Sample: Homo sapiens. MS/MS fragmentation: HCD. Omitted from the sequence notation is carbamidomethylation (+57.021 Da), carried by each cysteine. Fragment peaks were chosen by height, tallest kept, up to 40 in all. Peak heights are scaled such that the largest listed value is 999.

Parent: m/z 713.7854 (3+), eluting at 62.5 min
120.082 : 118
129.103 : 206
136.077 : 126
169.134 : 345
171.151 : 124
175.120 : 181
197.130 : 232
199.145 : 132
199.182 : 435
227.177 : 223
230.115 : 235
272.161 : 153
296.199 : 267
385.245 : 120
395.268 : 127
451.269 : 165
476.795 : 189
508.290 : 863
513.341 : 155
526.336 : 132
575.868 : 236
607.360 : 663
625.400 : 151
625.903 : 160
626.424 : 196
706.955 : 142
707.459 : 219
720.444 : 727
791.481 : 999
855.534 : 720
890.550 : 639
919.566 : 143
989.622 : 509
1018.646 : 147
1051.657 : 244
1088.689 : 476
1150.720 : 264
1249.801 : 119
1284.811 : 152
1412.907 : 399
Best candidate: KILSAITQPVVVVAIVGLYR (0.99)
Modified residues: none
Precursor error: +7.1 ppm
Cleavages seen: 13 of 19
Precursor neutral mass: 2138.334 Da
Labelled peaks: 136.077: immonium Y | 169.134: b(3)-H2O(2+) | 171.151: internal-VV-CO | 175.120: y(1) | 197.130: internal-PV | 199.145: internal-VV | 199.182: internal-IL-CO | 227.177: internal-IL | 230.115: internal-TQ | 272.161: internal-LSA | 296.199: internal-PVV | 385.245: internal-ILSA | 395.268: internal-PVVV | 451.269: y(3) | 476.795: b(9)(2+) | 508.290: y(4) | 513.341: b(5) | 526.336: b(10)(2+) | 575.868: b(11)(2+) | 607.360: y(5) | 625.400: b(12)(2+) | 625.903: b(12)(2+) 13C | 626.424: b(6) | 720.444: y(6) | 791.481: y(7) | 855.534: b(8) | 890.550: y(8) | 989.622: y(9) | 1051.657: b(10) | 1088.689: y(10) | 1150.720: b(11) | 1249.801: b(12) | 1284.811: y(12)